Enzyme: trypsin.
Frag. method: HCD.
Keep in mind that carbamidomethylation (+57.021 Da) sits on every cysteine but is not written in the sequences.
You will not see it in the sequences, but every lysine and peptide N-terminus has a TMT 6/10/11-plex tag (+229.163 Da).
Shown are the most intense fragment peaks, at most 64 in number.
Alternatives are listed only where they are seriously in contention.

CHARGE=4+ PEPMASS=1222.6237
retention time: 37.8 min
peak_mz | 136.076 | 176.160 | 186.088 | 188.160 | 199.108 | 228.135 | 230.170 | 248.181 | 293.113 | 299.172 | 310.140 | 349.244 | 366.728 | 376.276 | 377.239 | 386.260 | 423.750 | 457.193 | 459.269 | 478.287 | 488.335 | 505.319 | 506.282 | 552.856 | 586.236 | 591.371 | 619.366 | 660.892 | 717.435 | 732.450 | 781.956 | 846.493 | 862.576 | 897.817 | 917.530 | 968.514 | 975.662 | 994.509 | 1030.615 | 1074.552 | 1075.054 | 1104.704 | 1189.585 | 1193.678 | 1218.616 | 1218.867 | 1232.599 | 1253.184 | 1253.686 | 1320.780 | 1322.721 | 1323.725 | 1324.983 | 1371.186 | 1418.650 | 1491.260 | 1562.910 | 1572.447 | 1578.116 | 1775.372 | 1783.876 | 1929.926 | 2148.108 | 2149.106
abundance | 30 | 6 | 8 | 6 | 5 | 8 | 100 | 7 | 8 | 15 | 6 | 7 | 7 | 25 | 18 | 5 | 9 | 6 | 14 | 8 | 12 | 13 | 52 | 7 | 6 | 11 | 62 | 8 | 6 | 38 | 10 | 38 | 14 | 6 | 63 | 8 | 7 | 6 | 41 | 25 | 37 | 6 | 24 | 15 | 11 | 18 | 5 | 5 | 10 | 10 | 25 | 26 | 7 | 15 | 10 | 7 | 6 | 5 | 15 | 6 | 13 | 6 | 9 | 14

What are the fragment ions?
{"376.276": "y1+ +K", "505.319": "y2+ +E", "862.576": "y3+ +K", "975.662": "y4+ +L", "488.335": "y4++", "1104.704": "y5+ +E", "552.856": "y5++", "1320.780": "y7+ +SE", "660.892": "y7++", "717.435": "y8++ +I", "1562.910": "y9+ +E", "781.956": "y9++", "968.514": "y12++ +EED", "2148.108": "y14+ +PD", "1074.552": "y14++", "1253.184": "y15++ +K", "897.817": "y16+++ +W", "377.239": "b1+ +F", "506.282": "b2+ +E", "619.366": "b3+ +I", "732.450": "b4+ +I", "846.493": "b5+ +N", "917.530": "b6+ +A", "1030.615": "b7+ +I", "1193.678": "b8+ +Y", "1322.721": "b9+ +E", "349.244": "a1+", "478.287": "a2+", "591.371": "a3+", "186.088": "internal NA", "199.108": "internal PT", "228.135": "internal IN", "293.113": "internal YE", "299.172": "internal INA", "457.193": "internal EPTE", "586.236": "internal PTEEE", "136.076": "immonium Y", "230.170": "cleaved tag", "1075.054": "y14++ isotope", "1253.686": "y15++ isotope", "1323.725": "b9+ isotope", "2149.106": "y14+ isotope"}

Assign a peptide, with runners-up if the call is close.
FEIINAIYEPTEEECEWKPDEEDEISEELKEK, probability 0.99